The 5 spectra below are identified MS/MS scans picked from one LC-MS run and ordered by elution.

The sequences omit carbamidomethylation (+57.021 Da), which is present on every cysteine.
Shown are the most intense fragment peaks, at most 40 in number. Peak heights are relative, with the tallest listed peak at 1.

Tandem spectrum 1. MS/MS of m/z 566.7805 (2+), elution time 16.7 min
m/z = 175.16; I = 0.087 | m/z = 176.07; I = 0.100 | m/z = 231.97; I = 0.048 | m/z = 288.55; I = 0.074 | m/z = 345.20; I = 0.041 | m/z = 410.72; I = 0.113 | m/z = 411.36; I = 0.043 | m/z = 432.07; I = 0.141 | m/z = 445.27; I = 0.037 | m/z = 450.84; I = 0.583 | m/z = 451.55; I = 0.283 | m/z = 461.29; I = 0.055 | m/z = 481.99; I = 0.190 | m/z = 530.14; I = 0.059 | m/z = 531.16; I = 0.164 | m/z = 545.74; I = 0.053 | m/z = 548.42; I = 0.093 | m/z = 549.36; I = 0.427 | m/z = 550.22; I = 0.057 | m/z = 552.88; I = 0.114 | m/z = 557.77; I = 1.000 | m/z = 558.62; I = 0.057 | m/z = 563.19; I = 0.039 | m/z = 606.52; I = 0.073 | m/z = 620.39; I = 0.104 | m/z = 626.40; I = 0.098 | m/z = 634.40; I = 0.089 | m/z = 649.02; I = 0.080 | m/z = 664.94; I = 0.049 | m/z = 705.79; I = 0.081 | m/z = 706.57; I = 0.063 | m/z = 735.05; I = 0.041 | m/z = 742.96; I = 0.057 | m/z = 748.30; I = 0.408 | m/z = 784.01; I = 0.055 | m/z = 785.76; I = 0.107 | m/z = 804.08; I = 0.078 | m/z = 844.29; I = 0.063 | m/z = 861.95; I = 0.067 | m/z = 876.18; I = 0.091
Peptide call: QQNGAAMSLGR
Est. probability: 0.99
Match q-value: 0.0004
Ion assignments:
m/z = 175.16; I = 0.087; ion = y1 | m/z = 176.07; I = 0.100; ion = unknown | m/z = 231.97; I = 0.048; ion = y2 | m/z = 288.55; I = 0.074; ion = unknown | m/z = 345.20; I = 0.041; ion = y3 | m/z = 410.72; I = 0.113; ion = unknown | m/z = 411.36; I = 0.043; ion = b4-17 | m/z = 432.07; I = 0.141; ion = y4 | m/z = 445.27; I = 0.037; ion = unknown | m/z = 450.84; I = 0.583; ion = unknown | m/z = 451.55; I = 0.283; ion = unknown | m/z = 461.29; I = 0.055; ion = unknown | m/z = 481.99; I = 0.190; ion = unknown | m/z = 530.14; I = 0.059; ion = unknown | m/z = 531.16; I = 0.164; ion = unknown | m/z = 545.74; I = 0.053; ion = unknown | m/z = 548.42; I = 0.093; ion = unknown | m/z = 549.36; I = 0.427; ion = unknown | m/z = 550.22; I = 0.057; ion = unknown | m/z = 552.88; I = 0.114; ion = unknown | m/z = 557.77; I = 1.000; ion = precursor-18^2 | m/z = 558.62; I = 0.057; ion = unknown | m/z = 563.19; I = 0.039; ion = y5 | m/z = 606.52; I = 0.073; ion = unknown | m/z = 620.39; I = 0.104; ion = unknown | m/z = 626.40; I = 0.098; ion = unknown | m/z = 634.40; I = 0.089; ion = y6 | m/z = 649.02; I = 0.080; ion = unknown | m/z = 664.94; I = 0.049; ion = unknown | m/z = 705.79; I = 0.081; ion = unknown | m/z = 706.57; I = 0.063; ion = unknown | m/z = 735.05; I = 0.041; ion = unknown | m/z = 742.96; I = 0.057; ion = unknown | m/z = 748.30; I = 0.408; ion = unknown | m/z = 784.01; I = 0.055; ion = unknown | m/z = 785.76; I = 0.107; ion = unknown | m/z = 804.08; I = 0.078; ion = unknown | m/z = 844.29; I = 0.063; ion = unknown | m/z = 861.95; I = 0.067; ion = unknown | m/z = 876.18; I = 0.091; ion = unknown

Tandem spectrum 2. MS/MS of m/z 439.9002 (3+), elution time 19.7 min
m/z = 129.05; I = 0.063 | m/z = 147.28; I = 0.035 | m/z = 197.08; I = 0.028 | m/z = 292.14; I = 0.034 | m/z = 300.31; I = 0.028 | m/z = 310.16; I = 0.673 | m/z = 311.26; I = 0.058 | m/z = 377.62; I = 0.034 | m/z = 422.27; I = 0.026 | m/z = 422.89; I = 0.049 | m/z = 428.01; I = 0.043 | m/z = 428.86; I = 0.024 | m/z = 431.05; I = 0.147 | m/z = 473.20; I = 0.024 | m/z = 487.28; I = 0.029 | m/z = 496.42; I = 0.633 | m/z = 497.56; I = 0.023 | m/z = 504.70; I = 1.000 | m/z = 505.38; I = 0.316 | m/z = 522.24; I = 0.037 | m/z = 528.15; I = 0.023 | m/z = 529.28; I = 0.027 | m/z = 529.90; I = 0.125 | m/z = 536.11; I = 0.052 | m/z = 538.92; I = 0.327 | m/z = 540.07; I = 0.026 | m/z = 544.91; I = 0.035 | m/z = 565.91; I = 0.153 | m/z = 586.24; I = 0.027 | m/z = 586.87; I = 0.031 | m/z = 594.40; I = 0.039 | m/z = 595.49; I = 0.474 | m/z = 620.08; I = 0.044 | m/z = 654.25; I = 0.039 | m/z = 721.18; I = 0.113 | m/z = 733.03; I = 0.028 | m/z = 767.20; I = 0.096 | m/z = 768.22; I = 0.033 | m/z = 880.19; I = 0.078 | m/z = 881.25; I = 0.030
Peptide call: KIFFKDNDYK
Est. probability: 0.99
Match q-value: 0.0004
Ion assignments:
m/z = 129.05; I = 0.063; ion = y1-18 | m/z = 147.28; I = 0.035; ion = y1 | m/z = 197.08; I = 0.028; ion = unknown | m/z = 292.14; I = 0.034; ion = y2-18 | m/z = 300.31; I = 0.028; ion = unknown | m/z = 310.16; I = 0.673; ion = y2 | m/z = 311.26; I = 0.058; ion = unknown | m/z = 377.62; I = 0.034; ion = unknown | m/z = 422.27; I = 0.026; ion = unknown | m/z = 422.89; I = 0.049; ion = unknown | m/z = 428.01; I = 0.043; ion = unknown | m/z = 428.86; I = 0.024; ion = unknown | m/z = 431.05; I = 0.147; ion = unknown | m/z = 473.20; I = 0.024; ion = unknown | m/z = 487.28; I = 0.029; ion = unknown | m/z = 496.42; I = 0.633; ion = unknown | m/z = 497.56; I = 0.023; ion = unknown | m/z = 504.70; I = 1.000; ion = b8^2 | m/z = 505.38; I = 0.316; ion = unknown | m/z = 522.24; I = 0.037; ion = y4-17 | m/z = 528.15; I = 0.023; ion = unknown | m/z = 529.28; I = 0.027; ion = unknown | m/z = 529.90; I = 0.125; ion = y8-18^2 | m/z = 536.11; I = 0.052; ion = unknown | m/z = 538.92; I = 0.327; ion = y8^2 | m/z = 540.07; I = 0.026; ion = unknown | m/z = 544.91; I = 0.035; ion = unknown | m/z = 565.91; I = 0.153; ion = unknown | m/z = 586.24; I = 0.027; ion = unknown | m/z = 586.87; I = 0.031; ion = unknown | m/z = 594.40; I = 0.039; ion = unknown | m/z = 595.49; I = 0.474; ion = y9^2 | m/z = 620.08; I = 0.044; ion = unknown | m/z = 654.25; I = 0.039; ion = y5 | m/z = 721.18; I = 0.113; ion = unknown | m/z = 733.03; I = 0.028; ion = unknown | m/z = 767.20; I = 0.096; ion = unknown | m/z = 768.22; I = 0.033; ion = unknown | m/z = 880.19; I = 0.078; ion = unknown | m/z = 881.25; I = 0.030; ion = unknown

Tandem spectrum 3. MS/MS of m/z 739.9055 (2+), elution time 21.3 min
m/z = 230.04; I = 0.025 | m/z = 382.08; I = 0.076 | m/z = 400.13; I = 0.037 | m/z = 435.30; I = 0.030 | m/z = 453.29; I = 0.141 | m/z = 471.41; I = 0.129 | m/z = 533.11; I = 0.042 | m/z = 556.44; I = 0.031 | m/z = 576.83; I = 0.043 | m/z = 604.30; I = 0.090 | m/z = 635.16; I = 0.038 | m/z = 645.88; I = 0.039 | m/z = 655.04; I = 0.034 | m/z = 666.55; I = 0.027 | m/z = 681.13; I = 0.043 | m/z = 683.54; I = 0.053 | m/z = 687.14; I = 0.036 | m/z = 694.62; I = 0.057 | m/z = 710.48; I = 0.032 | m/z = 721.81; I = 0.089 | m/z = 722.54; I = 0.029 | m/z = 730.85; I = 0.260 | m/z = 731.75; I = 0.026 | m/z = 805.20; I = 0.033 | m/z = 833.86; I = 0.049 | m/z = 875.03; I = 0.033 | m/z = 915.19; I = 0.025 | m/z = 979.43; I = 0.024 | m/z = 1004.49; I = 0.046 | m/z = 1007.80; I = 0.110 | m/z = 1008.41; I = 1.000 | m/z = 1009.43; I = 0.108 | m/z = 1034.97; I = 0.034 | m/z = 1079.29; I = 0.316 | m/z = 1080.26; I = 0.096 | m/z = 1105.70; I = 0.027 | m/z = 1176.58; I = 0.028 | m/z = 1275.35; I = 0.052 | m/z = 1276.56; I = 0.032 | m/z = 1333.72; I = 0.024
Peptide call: IGTKAPLYCTAVGK
Est. probability: 0.99
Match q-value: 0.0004
Ion assignments:
m/z = 230.04; I = 0.025; ion = unknown | m/z = 382.08; I = 0.076; ion = b4-18 | m/z = 400.13; I = 0.037; ion = b4 | m/z = 435.30; I = 0.030; ion = unknown | m/z = 453.29; I = 0.141; ion = b5-18 | m/z = 471.41; I = 0.129; ion = b5 | m/z = 533.11; I = 0.042; ion = unknown | m/z = 556.44; I = 0.031; ion = unknown | m/z = 576.83; I = 0.043; ion = unknown | m/z = 604.30; I = 0.090; ion = y11^2 | m/z = 635.16; I = 0.038; ion = y6 | m/z = 645.88; I = 0.039; ion = unknown | m/z = 655.04; I = 0.034; ion = unknown | m/z = 666.55; I = 0.027; ion = unknown | m/z = 681.13; I = 0.043; ion = b7 | m/z = 683.54; I = 0.053; ion = y13^2 | m/z = 687.14; I = 0.036; ion = unknown | m/z = 694.62; I = 0.057; ion = unknown | m/z = 710.48; I = 0.032; ion = unknown | m/z = 721.81; I = 0.089; ion = unknown | m/z = 722.54; I = 0.029; ion = unknown | m/z = 730.85; I = 0.260; ion = precursor-18^2 | m/z = 731.75; I = 0.026; ion = unknown | m/z = 805.20; I = 0.033; ion = unknown | m/z = 833.86; I = 0.049; ion = unknown | m/z = 875.03; I = 0.033; ion = unknown | m/z = 915.19; I = 0.025; ion = unknown | m/z = 979.43; I = 0.024; ion = unknown | m/z = 1004.49; I = 0.046; ion = b9 | m/z = 1007.80; I = 0.110; ion = unknown | m/z = 1008.41; I = 1.000; ion = y9 | m/z = 1009.43; I = 0.108; ion = y9 13C | m/z = 1034.97; I = 0.034; ion = unknown | m/z = 1079.29; I = 0.316; ion = y10 | m/z = 1080.26; I = 0.096; ion = y10 13C | m/z = 1105.70; I = 0.027; ion = unknown | m/z = 1176.58; I = 0.028; ion = b11 | m/z = 1275.35; I = 0.052; ion = b12 | m/z = 1276.56; I = 0.032; ion = unknown | m/z = 1333.72; I = 0.024; ion = unknown

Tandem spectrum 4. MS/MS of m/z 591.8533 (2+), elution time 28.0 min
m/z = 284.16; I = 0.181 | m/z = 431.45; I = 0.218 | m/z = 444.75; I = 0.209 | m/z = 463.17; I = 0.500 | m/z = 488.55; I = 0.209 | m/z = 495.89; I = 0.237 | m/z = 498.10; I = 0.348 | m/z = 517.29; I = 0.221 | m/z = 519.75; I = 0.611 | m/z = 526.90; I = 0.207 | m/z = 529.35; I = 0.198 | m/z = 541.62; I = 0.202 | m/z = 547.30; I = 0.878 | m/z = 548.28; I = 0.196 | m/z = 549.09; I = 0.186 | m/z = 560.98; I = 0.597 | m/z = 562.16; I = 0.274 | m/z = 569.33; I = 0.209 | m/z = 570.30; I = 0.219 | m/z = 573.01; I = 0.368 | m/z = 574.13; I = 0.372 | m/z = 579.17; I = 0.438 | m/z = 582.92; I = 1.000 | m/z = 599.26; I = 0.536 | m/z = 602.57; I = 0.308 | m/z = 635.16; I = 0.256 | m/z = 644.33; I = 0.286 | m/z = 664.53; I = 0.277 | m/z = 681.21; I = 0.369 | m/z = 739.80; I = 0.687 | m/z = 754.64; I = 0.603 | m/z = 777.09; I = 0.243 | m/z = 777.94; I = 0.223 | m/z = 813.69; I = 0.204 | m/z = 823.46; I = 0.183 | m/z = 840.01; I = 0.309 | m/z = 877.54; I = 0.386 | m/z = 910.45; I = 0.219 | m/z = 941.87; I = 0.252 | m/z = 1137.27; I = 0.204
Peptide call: QLLLAGGVAANR
Est. probability: 0.90
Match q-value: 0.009
Ion assignments:
m/z = 284.16; I = 0.181; ion = unknown | m/z = 431.45; I = 0.218; ion = y4 | m/z = 444.75; I = 0.209; ion = unknown | m/z = 463.17; I = 0.500; ion = unknown | m/z = 488.55; I = 0.209; ion = unknown | m/z = 495.89; I = 0.237; ion = unknown | m/z = 498.10; I = 0.348; ion = unknown | m/z = 517.29; I = 0.221; ion = unknown | m/z = 519.75; I = 0.611; ion = unknown | m/z = 526.90; I = 0.207; ion = unknown | m/z = 529.35; I = 0.198; ion = unknown | m/z = 541.62; I = 0.202; ion = unknown | m/z = 547.30; I = 0.878; ion = unknown | m/z = 548.28; I = 0.196; ion = unknown | m/z = 549.09; I = 0.186; ion = unknown | m/z = 560.98; I = 0.597; ion = unknown | m/z = 562.16; I = 0.274; ion = unknown | m/z = 569.33; I = 0.209; ion = unknown | m/z = 570.30; I = 0.219; ion = y6-17 | m/z = 573.01; I = 0.368; ion = unknown | m/z = 574.13; I = 0.372; ion = unknown | m/z = 579.17; I = 0.438; ion = unknown | m/z = 582.92; I = 1.000; ion = precursor-18^2 | m/z = 599.26; I = 0.536; ion = unknown | m/z = 602.57; I = 0.308; ion = unknown | m/z = 635.16; I = 0.256; ion = unknown | m/z = 644.33; I = 0.286; ion = y7 | m/z = 664.53; I = 0.277; ion = unknown | m/z = 681.21; I = 0.369; ion = unknown | m/z = 739.80; I = 0.687; ion = unknown | m/z = 754.64; I = 0.603; ion = unknown | m/z = 777.09; I = 0.243; ion = unknown | m/z = 777.94; I = 0.223; ion = unknown | m/z = 813.69; I = 0.204; ion = unknown | m/z = 823.46; I = 0.183; ion = b9 | m/z = 840.01; I = 0.309; ion = unknown | m/z = 877.54; I = 0.386; ion = unknown | m/z = 910.45; I = 0.219; ion = unknown | m/z = 941.87; I = 0.252; ion = unknown | m/z = 1137.27; I = 0.204; ion = unknown

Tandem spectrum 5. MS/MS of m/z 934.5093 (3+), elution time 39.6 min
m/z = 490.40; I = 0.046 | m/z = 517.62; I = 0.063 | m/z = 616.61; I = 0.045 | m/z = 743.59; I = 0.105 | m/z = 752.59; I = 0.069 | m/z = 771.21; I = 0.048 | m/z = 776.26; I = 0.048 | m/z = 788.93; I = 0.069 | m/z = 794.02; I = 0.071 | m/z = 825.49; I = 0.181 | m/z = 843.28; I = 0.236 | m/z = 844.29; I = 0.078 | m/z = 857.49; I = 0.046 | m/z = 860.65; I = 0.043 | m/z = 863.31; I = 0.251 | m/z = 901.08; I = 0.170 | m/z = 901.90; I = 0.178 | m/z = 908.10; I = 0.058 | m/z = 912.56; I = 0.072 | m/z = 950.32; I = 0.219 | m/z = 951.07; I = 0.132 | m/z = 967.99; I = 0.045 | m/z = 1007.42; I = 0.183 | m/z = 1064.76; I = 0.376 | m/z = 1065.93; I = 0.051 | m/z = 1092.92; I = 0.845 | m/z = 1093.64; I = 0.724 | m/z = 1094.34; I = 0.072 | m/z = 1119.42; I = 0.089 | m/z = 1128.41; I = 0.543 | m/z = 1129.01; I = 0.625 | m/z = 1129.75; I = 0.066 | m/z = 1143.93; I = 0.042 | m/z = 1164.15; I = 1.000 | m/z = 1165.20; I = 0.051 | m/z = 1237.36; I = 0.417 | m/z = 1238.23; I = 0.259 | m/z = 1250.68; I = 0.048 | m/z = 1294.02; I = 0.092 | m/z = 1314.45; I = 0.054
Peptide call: VDIFAAGDIVDVTGTTKGHGFQGVIKR
Est. probability: 0.99
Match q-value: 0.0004
Ion assignments:
m/z = 490.40; I = 0.046; ion = unknown | m/z = 517.62; I = 0.063; ion = unknown | m/z = 616.61; I = 0.045; ion = unknown | m/z = 743.59; I = 0.105; ion = y14^2 | m/z = 752.59; I = 0.069; ion = unknown | m/z = 771.21; I = 0.048; ion = unknown | m/z = 776.26; I = 0.048; ion = unknown | m/z = 788.93; I = 0.069; ion = unknown | m/z = 794.02; I = 0.071; ion = y15^2 | m/z = 825.49; I = 0.181; ion = y24^3 | m/z = 843.28; I = 0.236; ion = y16^2 or b17-18^2 | m/z = 844.29; I = 0.078; ion = unknown | m/z = 857.49; I = 0.046; ion = unknown | m/z = 860.65; I = 0.043; ion = unknown | m/z = 863.31; I = 0.251; ion = y25^3 | m/z = 901.08; I = 0.170; ion = y17^2 | m/z = 901.90; I = 0.178; ion = y26^3 | m/z = 908.10; I = 0.058; ion = unknown | m/z = 912.56; I = 0.072; ion = unknown | m/z = 950.32; I = 0.219; ion = y18^2 | m/z = 951.07; I = 0.132; ion = unknown | m/z = 967.99; I = 0.045; ion = unknown | m/z = 1007.42; I = 0.183; ion = y19^2 | m/z = 1064.76; I = 0.376; ion = y20^2 | m/z = 1065.93; I = 0.051; ion = unknown | m/z = 1092.92; I = 0.845; ion = y21^2 | m/z = 1093.64; I = 0.724; ion = unknown | m/z = 1094.34; I = 0.072; ion = unknown | m/z = 1119.42; I = 0.089; ion = unknown | m/z = 1128.41; I = 0.543; ion = unknown | m/z = 1129.01; I = 0.625; ion = y22^2 | m/z = 1129.75; I = 0.066; ion = unknown | m/z = 1143.93; I = 0.042; ion = b23^2 | m/z = 1164.15; I = 1.000; ion = y23^2 | m/z = 1165.20; I = 0.051; ion = unknown | m/z = 1237.36; I = 0.417; ion = y24^2 | m/z = 1238.23; I = 0.259; ion = unknown | m/z = 1250.68; I = 0.048; ion = unknown | m/z = 1294.02; I = 0.092; ion = y25^2 | m/z = 1314.45; I = 0.054; ion = b26^2

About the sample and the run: The origin of the sample is Trichococcus patagoniensis. Sample conditions: strain: DSM 18806T; material: cells; treatment: growth at 30 °C; extract: French press lysate, in-gel tryptic digest; fraction: gel slice c. The digesting enzyme was trypsin. Data were collected with CID fragmentation on LTQ Orbitrap. Fragment tolerance: 0.5 m/z.